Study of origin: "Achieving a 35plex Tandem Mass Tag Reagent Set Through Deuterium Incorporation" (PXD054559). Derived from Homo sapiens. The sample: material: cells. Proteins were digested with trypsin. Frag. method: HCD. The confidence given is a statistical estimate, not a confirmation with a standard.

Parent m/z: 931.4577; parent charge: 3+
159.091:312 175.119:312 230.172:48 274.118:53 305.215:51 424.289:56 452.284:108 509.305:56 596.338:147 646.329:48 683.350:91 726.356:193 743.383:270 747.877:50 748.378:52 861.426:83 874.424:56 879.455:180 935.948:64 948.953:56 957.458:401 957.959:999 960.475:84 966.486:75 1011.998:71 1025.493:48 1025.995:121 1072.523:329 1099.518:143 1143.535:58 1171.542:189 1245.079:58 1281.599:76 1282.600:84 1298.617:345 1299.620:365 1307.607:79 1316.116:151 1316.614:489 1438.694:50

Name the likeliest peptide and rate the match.
(tmtpro)-FGSPADSWWRPEPTMPPTSWR
Probability: 0.99

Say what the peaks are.
159.091 (Imm-W); 175.119 (y1); 274.118 (internal SW); 305.215 (cleaved tag); 424.289 (a1); 452.284 (b1); 509.305 (b2); 596.338 (b3); 646.329 (y5); 726.356 (y6-NH3); 743.383 (y6); 747.877 (b10^2); 748.378 (b10^2 iso1); 874.424 (y7); 879.455 (b6); 948.953 (y15-NH3^2); 957.458 (y15^2); 966.486 (b7); 1025.493 (b15^2); 1072.523 (y9); 1281.599 (y11-NH3); 1282.600 (y11-NH3 iso1); 1298.617 (y11); 1299.620 (y11 iso1)

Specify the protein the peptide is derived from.
ATP-dependent RNA helicase DHX30 (DHX30, Q7L2E3), residues 146 to 166.

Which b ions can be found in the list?
b1, b2, b3, b6, b7, b10 and b15.

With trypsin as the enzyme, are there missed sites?
There are none.

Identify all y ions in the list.
y1, y5, y6, y7, y9, y11 and y15.